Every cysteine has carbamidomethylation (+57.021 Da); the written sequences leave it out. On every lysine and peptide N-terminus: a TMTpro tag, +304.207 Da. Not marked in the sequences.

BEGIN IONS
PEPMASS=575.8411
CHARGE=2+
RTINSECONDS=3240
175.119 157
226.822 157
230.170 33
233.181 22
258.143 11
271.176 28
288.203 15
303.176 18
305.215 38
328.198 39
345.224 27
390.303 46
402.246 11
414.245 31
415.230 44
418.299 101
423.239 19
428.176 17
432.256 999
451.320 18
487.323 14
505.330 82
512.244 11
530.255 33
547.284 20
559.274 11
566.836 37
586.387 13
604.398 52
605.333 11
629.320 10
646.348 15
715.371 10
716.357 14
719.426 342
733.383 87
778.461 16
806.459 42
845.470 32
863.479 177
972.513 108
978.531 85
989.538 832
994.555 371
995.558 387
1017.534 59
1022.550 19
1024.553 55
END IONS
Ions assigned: y1 +R at 175.119, y2 +L at 288.203, y3 +G at 345.224, y4 +S at 432.256, y5 +D at 547.284, y6 +V at 646.348, y7 +S at 733.383, b1 +L at 418.299, b2 +S at 505.330, b3 +V at 604.398, b4 +D at 719.426, b5 +S at 806.459, b6 +G at 863.479, y2-NH3 at 271.176, y3-NH3 at 328.198, y4-H2O at 414.245, y4-NH3 at 415.230, y5-NH3 at 530.255, y6-NH3 at 629.320, y7-H2O at 715.371, y7-NH3 at 716.357, b2-H2O at 487.323, b3-H2O at 586.387, b6-H2O at 845.470, a1 at 390.303, a5 at 778.461, p-H2O^2 at 566.836, int(SGL) at 258.143, cleaved tag at 305.215
First choice: LSVDSGLR
Estimated confidence: very strong, 99%
Precursor mass error: -0.2 ppm
Bond coverage: 7 of 7
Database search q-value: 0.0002
Measured neutral mass: 1149.668 Da
Residues whose order the peaks leave open: none

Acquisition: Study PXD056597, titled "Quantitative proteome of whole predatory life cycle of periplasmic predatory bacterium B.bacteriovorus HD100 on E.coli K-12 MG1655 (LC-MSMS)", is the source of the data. The sample is from Bdellovibrio bacteriovorus HD100. Conditions of this sample: strain: HD100 and K-12 MG1655; material: cell pellet; genotype: wild type; medium: Ca/HEPES buffer. The digesting enzyme was trypsin. Analysis was carried out on Orbitrap Fusion Lumos.